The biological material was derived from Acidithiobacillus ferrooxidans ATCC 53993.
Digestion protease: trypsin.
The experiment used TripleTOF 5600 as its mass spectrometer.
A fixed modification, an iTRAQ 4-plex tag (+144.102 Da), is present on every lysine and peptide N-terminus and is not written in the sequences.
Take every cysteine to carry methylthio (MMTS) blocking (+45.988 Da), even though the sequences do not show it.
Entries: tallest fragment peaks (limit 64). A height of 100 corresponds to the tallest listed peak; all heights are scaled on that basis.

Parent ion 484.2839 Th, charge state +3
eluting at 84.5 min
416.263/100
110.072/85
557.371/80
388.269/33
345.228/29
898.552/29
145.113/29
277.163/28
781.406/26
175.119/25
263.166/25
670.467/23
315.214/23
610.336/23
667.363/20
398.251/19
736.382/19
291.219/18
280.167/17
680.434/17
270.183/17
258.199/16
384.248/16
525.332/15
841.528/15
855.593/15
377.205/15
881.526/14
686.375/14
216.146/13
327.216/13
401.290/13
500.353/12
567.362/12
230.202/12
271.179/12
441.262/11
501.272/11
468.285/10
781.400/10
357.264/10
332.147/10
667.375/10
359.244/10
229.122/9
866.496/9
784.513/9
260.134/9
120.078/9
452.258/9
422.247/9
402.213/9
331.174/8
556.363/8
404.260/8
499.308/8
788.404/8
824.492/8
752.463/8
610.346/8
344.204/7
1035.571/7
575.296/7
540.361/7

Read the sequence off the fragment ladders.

Neutral mass 1449.830 Da (precursor m/z 484.2839, 3+).

y series read C-terminus first; origin at water plus a proton (19.018):
y1 175.119: +156.101 = R
y3 401.290: +226.171 = perhaps L/I + L/I
y4 500.353: +99.063 = V
y5 557.371: +57.018 = G
y6 670.467: +113.096 = L/I
y7 784.513: +114.046 = N
y8 841.528: +57.015 = G
y9 898.552: +57.024 = G
Difference between MH+ and the last y ion: 552.29 = a gap, not read here

b ions, from the N-terminus, starting at a proton (1.007):
b2 345.228: +344.221 = maybe L/I + S, or T + V, after taking off the terminal +144.10; order not shown
b3 416.263: +71.035 = A
b5 610.346: +194.083 = maybe G + H; order not shown
b6 667.363: +57.017 = G
b7 781.406: +114.043 = N

Across the two ladders, b 416.263 to the complement of y 898.552: 137.03 = H

What the steps support is [gap 344.221]AHGGNLGV[gap 226.171]R; they leave the rest open. Each L may be isoleucine.

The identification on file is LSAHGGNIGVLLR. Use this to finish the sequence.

[iTRAQ4plex]-LS weighs 344.218, for the gap of 344.221.
LL weighs 226.168, for the gap of 226.171.
Calculated mass 1449.854 Da; observed 1449.830 Da.

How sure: 99%
Peak identities:
imm H 110.072
y1 175.119
a1 230.202
int IGV 270.183
y2-NH3 271.179
b4++ 277.163
b2-H2O 327.216
b2 345.228
y7-NH3++ 384.248
a3 388.269
b3-H2O 398.251
y3 401.290
b3 416.263
y9-NH3++ 441.262
y4 500.353
y5 557.371
b5 610.346
b6 667.363
y6 670.467
b7 781.406
y7 784.513
y8-NH3 824.492
y8 841.528
y9-NH3 881.526
y9 898.552